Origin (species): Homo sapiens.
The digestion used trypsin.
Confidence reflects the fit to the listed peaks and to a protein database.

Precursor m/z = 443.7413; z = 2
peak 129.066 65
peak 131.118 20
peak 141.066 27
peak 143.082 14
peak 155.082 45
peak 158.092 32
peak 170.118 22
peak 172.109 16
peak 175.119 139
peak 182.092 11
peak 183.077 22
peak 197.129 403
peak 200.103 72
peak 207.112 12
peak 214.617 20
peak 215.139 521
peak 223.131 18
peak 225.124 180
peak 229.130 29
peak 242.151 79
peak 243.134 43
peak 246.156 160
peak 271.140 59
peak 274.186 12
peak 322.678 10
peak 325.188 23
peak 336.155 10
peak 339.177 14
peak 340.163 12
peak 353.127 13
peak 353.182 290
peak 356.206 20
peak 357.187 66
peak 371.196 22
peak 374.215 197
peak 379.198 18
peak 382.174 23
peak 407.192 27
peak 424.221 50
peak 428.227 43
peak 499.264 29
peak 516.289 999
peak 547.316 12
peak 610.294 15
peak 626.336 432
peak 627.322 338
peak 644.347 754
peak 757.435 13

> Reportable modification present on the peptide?
No modifications to list.

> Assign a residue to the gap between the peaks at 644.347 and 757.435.
A residue mass of 113.084, that of leucine or isoleucine (L/I), matches the observed gap of 113.088.

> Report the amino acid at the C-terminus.
Arginine (R).

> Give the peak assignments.
143.082 -> AA internal, 158.092 -> y1-NH3+, 172.109 -> QA-CO internal, 175.119 -> y1+, 200.103 -> QA internal, 214.617 -> y4-NH3++, 215.139 -> a2+, 223.131 -> y4++, 225.124 -> b2-H2O+, 229.130 -> y2-NH3+, 242.151 -> LQ internal, 243.134 -> b2+, 246.156 -> y2+, 271.140 -> QAA internal, 322.678 -> y6++, 353.182 -> b3-H2O+, 356.206 -> y3-H2O+, 357.187 -> y3-NH3+, 371.196 -> b3+, 374.215 -> y3+, 424.221 -> b4-H2O+, 428.227 -> y4-NH3+, 499.264 -> y5-NH3+, 516.289 -> y5+, 627.322 -> y6-NH3+, 644.347 -> y6+, 757.435 -> y7+

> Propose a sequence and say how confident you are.
1. ELQAAQAR (prob. 99%)

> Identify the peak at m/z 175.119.
m/z 175.119 is identified as y1+, representing the last residue (R), charge 1+.

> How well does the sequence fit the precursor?
The calculated value is m/z 443.7407, and the resulting error is +1.4 ppm.